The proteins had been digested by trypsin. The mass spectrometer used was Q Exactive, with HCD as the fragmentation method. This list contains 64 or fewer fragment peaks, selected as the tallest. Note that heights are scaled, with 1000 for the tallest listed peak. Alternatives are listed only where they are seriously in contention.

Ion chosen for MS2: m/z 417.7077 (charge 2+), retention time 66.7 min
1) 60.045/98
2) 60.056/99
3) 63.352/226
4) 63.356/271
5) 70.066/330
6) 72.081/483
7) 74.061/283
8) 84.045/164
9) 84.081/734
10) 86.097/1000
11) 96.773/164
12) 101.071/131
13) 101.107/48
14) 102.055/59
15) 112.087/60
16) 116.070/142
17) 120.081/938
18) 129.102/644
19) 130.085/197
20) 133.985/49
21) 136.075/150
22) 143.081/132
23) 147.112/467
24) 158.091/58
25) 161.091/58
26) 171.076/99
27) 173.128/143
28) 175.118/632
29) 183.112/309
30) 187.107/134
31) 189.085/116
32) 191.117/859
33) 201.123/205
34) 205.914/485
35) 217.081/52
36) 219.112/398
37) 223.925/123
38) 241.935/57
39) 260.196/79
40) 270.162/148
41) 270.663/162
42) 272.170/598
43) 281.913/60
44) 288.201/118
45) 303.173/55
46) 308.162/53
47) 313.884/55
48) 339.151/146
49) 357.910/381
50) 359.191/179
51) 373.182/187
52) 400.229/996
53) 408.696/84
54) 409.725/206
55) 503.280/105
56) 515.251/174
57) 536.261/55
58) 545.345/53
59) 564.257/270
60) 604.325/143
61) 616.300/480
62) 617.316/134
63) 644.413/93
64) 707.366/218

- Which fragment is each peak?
  175.12,y1 +R
303.17,y2 +Q
400.23,y3 +P
515.25,y4 +D
616.30,y5 +T
219.11,b2 +AF
158.09,y1-NH3
373.18,y6-H2O++
191.12,a2
408.70,precursor-H2O++
70.07,P immonium
74.06,T immonium
84.05,Q-NH3 immonium
101.07,Q immonium
112.09,R-NH3 immonium
120.08,F immonium

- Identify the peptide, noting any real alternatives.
  AFTDPQR
Confidence in the match: 0.98
Next best: n/a

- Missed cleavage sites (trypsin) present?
  No, none.

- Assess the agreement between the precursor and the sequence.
  Compared with the calculated m/z (417.7089), the error amounts to -2.8 ppm.

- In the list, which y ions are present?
  y1, y2, y3, y4 and y5.

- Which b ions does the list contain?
  b2.